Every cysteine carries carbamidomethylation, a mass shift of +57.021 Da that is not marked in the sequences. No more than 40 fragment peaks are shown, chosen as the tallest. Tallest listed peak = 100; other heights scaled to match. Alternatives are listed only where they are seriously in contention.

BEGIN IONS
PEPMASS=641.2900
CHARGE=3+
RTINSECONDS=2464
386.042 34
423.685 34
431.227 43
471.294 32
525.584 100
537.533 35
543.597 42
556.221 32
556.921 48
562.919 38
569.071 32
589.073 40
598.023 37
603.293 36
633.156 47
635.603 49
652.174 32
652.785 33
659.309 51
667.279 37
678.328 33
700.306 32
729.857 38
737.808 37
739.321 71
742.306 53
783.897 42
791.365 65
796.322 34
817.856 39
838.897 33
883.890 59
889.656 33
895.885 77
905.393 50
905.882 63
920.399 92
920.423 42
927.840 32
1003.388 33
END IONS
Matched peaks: 791.365 is y6; 920.423 is y7 +E; 659.309 is y10++ +HFI; 739.321 is y11++ +C; 742.306 is b5; 817.856 is b12++; 895.885 is y13-H2O++; 635.603 is p-NH3+++
Likeliest peptide: LCK(+43.01)CHFIEDDCLLR
Estimated probability: 0.20
Next best: (+43.01)-LCKCHFIEDDCLLR, 0.20
Positional isomers that this scan does not fully resolve.
Precursor neutral mass: 1920.848 Da

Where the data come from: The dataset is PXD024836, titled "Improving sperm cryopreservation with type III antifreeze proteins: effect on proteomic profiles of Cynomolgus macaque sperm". Digestion of the proteins employed trypsin. Run on timsTOF Pro.